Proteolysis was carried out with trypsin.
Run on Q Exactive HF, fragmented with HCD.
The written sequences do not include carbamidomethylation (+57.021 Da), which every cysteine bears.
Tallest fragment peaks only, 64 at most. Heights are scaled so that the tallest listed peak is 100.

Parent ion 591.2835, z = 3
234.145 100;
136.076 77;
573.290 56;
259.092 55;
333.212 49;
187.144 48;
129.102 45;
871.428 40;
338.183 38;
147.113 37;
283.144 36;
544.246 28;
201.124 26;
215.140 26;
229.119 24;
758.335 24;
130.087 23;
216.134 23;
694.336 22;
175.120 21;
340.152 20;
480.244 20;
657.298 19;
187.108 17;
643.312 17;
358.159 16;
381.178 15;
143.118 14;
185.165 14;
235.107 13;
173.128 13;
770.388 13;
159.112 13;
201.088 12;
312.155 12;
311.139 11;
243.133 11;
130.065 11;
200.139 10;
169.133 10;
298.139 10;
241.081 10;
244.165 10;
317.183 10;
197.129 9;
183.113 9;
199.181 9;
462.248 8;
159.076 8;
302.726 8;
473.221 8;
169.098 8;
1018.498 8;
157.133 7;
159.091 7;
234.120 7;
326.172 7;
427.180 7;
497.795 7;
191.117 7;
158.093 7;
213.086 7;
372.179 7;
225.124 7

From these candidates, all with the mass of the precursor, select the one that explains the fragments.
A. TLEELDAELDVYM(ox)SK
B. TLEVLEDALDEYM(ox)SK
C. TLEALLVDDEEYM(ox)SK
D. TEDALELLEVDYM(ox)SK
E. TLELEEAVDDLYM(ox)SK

(A)
Counting the matched b and y ions gives 9 for A, 6 for B, 5 for C, 5 for D and 5 for E.

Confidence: firm, 99%
Assigned peaks: 234.145 = y2, 136.076 = Y immonium, 187.144 = a2, 129.102 = y1-H2O, 871.428 = y7, 147.113 = y1, 544.246 = y4, 215.140 = b2, 758.335 = y6, 130.087 = y1-NH3, 216.134 = y2-H2O, 694.336 = y6-CH4SO, 340.152 = internal ELD-H2O, 480.244 = y4-CH4SO, 643.312 = y5, 358.159 = internal ELD, 381.178 = y3, 317.183 = y3-CH4SO, 197.129 = b2-H2O, 473.221 = b4, 326.172 = b3-H2O, 372.179 = internal LEE